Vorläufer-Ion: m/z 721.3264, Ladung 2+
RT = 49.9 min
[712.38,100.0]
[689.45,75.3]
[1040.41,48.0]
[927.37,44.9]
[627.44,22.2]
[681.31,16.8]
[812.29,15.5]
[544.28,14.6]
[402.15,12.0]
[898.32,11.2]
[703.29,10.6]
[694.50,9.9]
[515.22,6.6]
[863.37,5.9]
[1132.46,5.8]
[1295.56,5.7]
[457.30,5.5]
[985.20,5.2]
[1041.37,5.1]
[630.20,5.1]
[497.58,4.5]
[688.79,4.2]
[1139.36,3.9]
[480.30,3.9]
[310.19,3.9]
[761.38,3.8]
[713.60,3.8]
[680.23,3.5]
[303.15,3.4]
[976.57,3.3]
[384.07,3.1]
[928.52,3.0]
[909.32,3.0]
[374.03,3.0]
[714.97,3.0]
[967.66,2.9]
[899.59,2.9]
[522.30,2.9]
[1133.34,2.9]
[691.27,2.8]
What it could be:
  TSNVIDMHSM[Oxidation]YK (prob. 99%)
Modifications: oxidation on M10
Elemental formula: C60H96N16O21S2
Monoisotopic mass: 1440.6377 Da
Matched intensity: 72%
Bonds covered: 10 of 11
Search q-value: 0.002
Peptide ends: one end was not made by the enzyme
Interpreted peaks: b3 = 303.15 | y2 = 310.19 | a4 = 374.03 | b4-18 = 384.07 | b4 = 402.15 | y3 = 457.30 | b5 = 515.22 | y4 = 544.28 | y10(2+) = 627.44 | b6 = 630.20 | y5 = 681.31 | precursor-18(2+) = 712.38 | b7 = 761.38 | y6 = 812.29 | b8 = 898.32 | y7-18 = 909.32 | y7 = 927.37 | y7 isotope = 928.52 | b9 = 985.20 | y8 = 1040.41 | y8 isotope = 1041.37 | b10 = 1132.46 | b10 isotope = 1133.34 | y9 = 1139.36 | b11 = 1295.56

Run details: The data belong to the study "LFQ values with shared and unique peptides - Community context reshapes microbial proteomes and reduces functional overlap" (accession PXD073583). Synthetic consortia of gut-derived bacteria were grown as single cultures, pairwise cultures and four-member communities in YCFA medium with wheat straw fiber or fructose as the carbon source. Proteomes of cell pellets and supernatants were profiled to test how community partners, versus carbon source, shape each species' protein abundance and functional overlap. The digest was prepared with trypsin. The fragmentation method was CID. Expect fragment mass errors of up to 0.5 m/z.